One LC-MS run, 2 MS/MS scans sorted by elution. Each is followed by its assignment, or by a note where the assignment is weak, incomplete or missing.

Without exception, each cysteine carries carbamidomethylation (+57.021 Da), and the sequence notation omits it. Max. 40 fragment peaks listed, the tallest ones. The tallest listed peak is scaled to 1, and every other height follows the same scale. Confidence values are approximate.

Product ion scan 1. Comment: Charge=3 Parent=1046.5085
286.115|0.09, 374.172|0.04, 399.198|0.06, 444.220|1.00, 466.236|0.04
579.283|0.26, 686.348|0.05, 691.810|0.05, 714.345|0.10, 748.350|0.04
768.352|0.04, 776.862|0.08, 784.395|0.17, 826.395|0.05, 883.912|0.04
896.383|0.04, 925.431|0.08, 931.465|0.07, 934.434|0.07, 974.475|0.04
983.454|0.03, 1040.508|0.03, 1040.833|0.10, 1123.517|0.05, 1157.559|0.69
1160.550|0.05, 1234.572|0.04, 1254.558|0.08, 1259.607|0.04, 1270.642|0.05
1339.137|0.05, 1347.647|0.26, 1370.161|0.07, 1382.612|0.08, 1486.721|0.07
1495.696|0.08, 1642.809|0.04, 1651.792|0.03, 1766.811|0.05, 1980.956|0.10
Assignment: EGDVKGSSNAGVMQLGVDTLPEFPKDPGDR with a sodium ion in place of a proton (+21.982 Da) (unlocalised)
P(correct): 40%
Alternative assignments: -
Neutral mass: 3136.504 Da
Fragment matches: 374.172: internal PEF; 444.220: y(4); 466.236: y(8)²⁺; 579.283: y(10)²⁺; 686.348: y(12)²⁺; 691.810: b(14)²⁺; 714.345: internal PEFPKD; 748.350: b(15)²⁺; 768.352: b(16)-NH3²⁺; 776.862: b(16)²⁺; 784.395: y(7); 826.395: b(17)²⁺; 883.912: b(18)²⁺; 896.383: b(9); 925.431: b(19)-H2O²⁺; 931.465: y(8); 934.434: b(19)²⁺; 1040.508: prec-H2O³⁺; 1040.833: prec-NH3³⁺; 1123.517: b(12); 1157.559: y(10); 1254.558: b(13); 1270.642: y(11); 1339.137: b(26)-NH3²⁺; 1347.647: b(26)²⁺; 1382.612: b(14); 1486.721: y(13); 1495.696: b(15); 1642.809: y(15); 1651.792: b(17); 1766.811: b(18); 1980.956: b(20)

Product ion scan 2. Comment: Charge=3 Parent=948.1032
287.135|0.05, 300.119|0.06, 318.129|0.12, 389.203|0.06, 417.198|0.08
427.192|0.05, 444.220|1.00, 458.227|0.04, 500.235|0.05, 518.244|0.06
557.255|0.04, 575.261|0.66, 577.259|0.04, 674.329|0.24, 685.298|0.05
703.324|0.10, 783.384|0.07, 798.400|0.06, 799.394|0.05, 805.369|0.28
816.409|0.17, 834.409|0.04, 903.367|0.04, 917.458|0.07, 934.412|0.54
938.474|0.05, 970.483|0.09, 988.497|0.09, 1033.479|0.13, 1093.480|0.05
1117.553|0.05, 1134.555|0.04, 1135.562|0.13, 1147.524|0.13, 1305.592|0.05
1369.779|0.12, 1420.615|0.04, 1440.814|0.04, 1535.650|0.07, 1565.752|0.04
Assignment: unassigned
Neutral mass: 2841.288 Da

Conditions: Protease used: trypsin. Acquired on Q Exactive with HCD.